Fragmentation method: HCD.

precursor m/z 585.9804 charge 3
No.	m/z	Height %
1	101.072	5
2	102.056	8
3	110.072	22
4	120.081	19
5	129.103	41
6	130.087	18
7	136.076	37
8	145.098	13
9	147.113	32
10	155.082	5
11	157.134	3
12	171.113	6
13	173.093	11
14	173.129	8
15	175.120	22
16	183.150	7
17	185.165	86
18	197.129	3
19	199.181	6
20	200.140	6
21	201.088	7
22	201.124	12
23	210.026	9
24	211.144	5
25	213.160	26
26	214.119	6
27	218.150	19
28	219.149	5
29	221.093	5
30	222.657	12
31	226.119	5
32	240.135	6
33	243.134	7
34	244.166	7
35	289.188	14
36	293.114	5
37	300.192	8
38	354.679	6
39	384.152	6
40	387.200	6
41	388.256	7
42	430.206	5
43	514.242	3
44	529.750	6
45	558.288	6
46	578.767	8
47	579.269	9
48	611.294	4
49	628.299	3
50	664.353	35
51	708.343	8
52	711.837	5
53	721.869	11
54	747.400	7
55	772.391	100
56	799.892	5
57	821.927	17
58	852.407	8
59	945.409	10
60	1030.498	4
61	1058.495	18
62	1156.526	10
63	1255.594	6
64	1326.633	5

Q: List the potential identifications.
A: IVTDGRPQDSVAEVAAK, probability 99%

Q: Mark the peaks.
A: [(147.113, "y(1)"), (218.150, "y(2)"), (289.188, "y(3)"), (145.098, "y(3)++"), (388.256, "y(4)"), (664.353, "y(13)++"), (721.869, "y(14)++"), (772.391, "y(15)++"), (821.927, "y(16)++"), (213.160, "b(2)"), (129.103, "y(1)-H2O"), (130.087, "y(1)-NH3"), (200.140, "y(2)-H2O"), (201.124, "y(2)-NH3"), (185.165, "a(2)"), (171.113, "int VA"), (173.093, "int AE-CO"), (201.088, "int AE"), (226.119, "int PQ"), (430.206, "int TDGR"), (101.072, "imm(Q)"), (102.056, "imm(E)")]

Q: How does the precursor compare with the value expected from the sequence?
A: Expected m/z 585.9794; deviation +1.8 ppm.